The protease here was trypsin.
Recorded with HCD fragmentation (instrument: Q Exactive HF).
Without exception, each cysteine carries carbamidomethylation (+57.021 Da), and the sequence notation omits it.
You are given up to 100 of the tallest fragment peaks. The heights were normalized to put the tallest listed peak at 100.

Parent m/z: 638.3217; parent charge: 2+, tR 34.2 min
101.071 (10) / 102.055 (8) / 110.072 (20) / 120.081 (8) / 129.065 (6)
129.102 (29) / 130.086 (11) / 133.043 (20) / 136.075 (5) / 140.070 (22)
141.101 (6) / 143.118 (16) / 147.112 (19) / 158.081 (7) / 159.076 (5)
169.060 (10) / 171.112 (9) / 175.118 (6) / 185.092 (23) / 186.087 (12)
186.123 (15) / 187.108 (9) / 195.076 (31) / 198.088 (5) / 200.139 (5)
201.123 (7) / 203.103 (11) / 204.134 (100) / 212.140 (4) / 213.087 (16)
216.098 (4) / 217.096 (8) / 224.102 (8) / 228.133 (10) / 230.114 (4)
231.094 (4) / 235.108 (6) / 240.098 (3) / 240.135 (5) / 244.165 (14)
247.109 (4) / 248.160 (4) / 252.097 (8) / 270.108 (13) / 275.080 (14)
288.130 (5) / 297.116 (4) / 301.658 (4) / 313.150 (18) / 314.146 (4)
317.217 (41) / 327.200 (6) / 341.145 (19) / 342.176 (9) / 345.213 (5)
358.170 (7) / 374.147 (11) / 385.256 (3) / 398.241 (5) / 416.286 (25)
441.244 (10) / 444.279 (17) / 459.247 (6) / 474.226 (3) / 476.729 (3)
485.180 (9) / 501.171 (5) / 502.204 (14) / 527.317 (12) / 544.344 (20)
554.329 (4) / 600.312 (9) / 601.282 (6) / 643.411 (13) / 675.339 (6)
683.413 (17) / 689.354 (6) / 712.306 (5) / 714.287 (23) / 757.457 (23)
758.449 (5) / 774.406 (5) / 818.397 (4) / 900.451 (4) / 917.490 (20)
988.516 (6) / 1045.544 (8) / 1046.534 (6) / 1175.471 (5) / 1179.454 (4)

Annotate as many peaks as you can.
y1 +K: 147.112
y2 +G: 204.134
y3 +I: 317.217
y4 +V: 416.286
y5 +Q: 544.344
y6 +V: 643.411
y7 +N: 757.457
y8 +C: 917.490
y8++: 459.247
y9 +A: 988.516
y10 +G: 1045.544
b2 +ET: 231.094
y1-H2O: 129.102
y1-NH3: 130.086
y2-H2O: 186.123
y2-NH3: 187.108
y5-NH3: 527.317
y8-NH3: 900.451
b2-H2O: 213.087
b3-H2O: 270.108
b4-H2O: 341.145
b5-H2O: 501.171
b7-H2O: 714.287
a1: 102.055
a2: 203.103
internal-GA: 129.065
internal-IG-CO: 143.118
internal-TG: 159.076
internal-IG: 171.112
internal-VQ-CO: 200.139
internal-VQ: 228.133
internal-TGA: 230.114
internal-CN: 275.080
internal-VQV: 327.200
internal-NVQ: 342.176
internal-CNV: 374.147
internal-QVIG: 398.241
internal-NVQV: 441.244
internal-CNVQ: 502.204
immonium Q: 101.071
immonium C(cam): 133.043

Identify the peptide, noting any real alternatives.
ETGACNVQVIGK (prob. 0.99)